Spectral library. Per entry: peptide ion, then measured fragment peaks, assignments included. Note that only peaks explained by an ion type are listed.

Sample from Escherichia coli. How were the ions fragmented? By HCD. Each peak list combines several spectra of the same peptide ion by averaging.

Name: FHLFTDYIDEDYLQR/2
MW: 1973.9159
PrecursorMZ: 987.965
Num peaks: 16
136.076 6 imm Y
175.120 9 y(1)
251.151 9 internal HL
257.141 15 a(2)
285.135 100 b(2)
398.220 58 b(3)
579.327 21 y(4)
823.396 17 y(6)
914.432 6 y(14)++
938.424 12 y(7)
1051.508 10 y(8)
1214.573 23 y(9)
1329.600 16 y(10)
1430.647 29 y(11)
1577.717 46 y(12)
1690.803 42 y(13)
Confidence: 99%

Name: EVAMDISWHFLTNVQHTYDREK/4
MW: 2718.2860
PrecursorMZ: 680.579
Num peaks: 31
201.123 100 a(2)
203.085 13 internal AM
211.107 12 b(2)-H2O
229.118 22 b(2)
247.074 16 internal MD
282.145 31 b(3)-H2O
285.134 8 internal HF
318.112 38 internal AMD
324.145 8 internal WH
411.177 11 internal SWH
432.257 18 y(3)
474.730 7 y(7)++
528.212 6 b(5)-H2O
547.282 5 y(4)
596.632 10 y(14)+++
687.669 8 y(16)+++
688.000 12 y(16)+++ M+1
695.839 7 y(11)++
710.344 14 y(5)
752.378 14 y(12)++
763.704 11 y(18)+++
764.042 19 y(18)+++ M+1
811.392 28 y(6)
816.910 6 y(13)-H2O++
825.912 24 y(13)++
885.938 7 y(14)-NH3++
894.444 24 y(14)++
948.451 23 y(7)
1031.000 9 y(16)++
1031.500 15 y(16)++ M+1
1076.510 10 y(8)
Confidence: 99%

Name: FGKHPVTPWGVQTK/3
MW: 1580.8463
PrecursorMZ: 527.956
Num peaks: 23
110.072 51 imm H
120.081 100 imm F
129.103 89 y(1)-H2O
130.087 18 y(1)-NH3
147.113 34 y(1)
159.092 20 imm W
169.134 80 internal PV-CO
197.129 27 internal PV
248.161 16 y(2)
333.691 14 b(6)++
359.194 12 y(3)-NH3
376.220 39 y(3)
408.225 55 y(7)++
452.242 47 b(4)-H2O
453.239 18 b(4)-H2O M+1
470.252 19 b(4)
532.311 67 y(5)
666.378 15 b(6)
718.390 52 y(6)
749.414 15 b(7)-H2O
767.424 15 b(7)
815.443 73 y(7)
916.492 21 y(8)
Confidence: 99%